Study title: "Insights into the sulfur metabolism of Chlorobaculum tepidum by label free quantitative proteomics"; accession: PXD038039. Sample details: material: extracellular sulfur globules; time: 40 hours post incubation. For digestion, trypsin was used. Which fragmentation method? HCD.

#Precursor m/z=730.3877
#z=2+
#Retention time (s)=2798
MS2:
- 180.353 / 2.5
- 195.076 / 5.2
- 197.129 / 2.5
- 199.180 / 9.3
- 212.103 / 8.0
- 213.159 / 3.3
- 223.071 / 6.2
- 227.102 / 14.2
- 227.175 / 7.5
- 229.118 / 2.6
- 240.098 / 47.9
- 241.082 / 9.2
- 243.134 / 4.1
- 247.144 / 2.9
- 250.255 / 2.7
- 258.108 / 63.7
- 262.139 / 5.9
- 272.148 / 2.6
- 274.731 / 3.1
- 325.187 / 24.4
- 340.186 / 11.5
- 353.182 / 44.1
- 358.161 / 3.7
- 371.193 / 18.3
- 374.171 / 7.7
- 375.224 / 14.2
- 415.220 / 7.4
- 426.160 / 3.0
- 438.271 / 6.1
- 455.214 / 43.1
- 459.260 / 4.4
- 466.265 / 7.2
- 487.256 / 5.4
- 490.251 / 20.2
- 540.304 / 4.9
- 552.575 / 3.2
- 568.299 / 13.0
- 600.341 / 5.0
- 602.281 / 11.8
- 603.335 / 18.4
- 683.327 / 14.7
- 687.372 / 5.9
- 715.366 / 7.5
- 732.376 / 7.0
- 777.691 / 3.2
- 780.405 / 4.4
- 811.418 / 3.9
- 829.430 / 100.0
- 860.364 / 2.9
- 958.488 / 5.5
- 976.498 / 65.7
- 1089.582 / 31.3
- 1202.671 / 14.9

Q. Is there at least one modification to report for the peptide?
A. Negative.

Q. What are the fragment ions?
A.
| m/z | ion |
|---|---|
| 262.139 | y2 |
| 375.224 | y3 |
| 490.251 | y4 |
| 603.335 | y5 |
| 732.376 | y6 |
| 829.430 | y7 |
| 415.220 | y7++ |
| 976.498 | y8 |
| 1089.582 | y9 |
| 1202.671 | y10 |
| 258.108 | b2 |
| 371.193 | b3 |
| 811.418 | y7-H2O |
| 958.488 | y8-H2O |
| 240.098 | b2-H2O |
| 241.082 | b2-NH3 |
| 353.182 | b3-H2O |
| 466.265 | b4-H2O |
| 199.180 | int II-CO |
| 227.102 | int PE |
| 227.175 | int II |
| 229.118 | int ID |
| 243.134 | int EI |
| 340.186 | int PEI |
| 358.161 | int EID |
| 374.171 | int FPE |
| 455.214 | int PEID |
| 487.256 | int IFPE |
| 568.299 | int PEIDI |
| 683.327 | int PEIDID |

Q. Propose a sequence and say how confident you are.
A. EQIIFPEIDIDK [0.99]

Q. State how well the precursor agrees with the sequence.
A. We calculate m/z 730.3876, so the error is +0.2 ppm.

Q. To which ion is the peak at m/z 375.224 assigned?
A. The ion y3 gives the peak at m/z 375.224; it corresponds to the last 3 residues (IDK), charge 1+.

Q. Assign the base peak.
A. The annotation at m/z 829.430 is y7, which stands for the last 7 residues (PEIDIDK), charge 1+.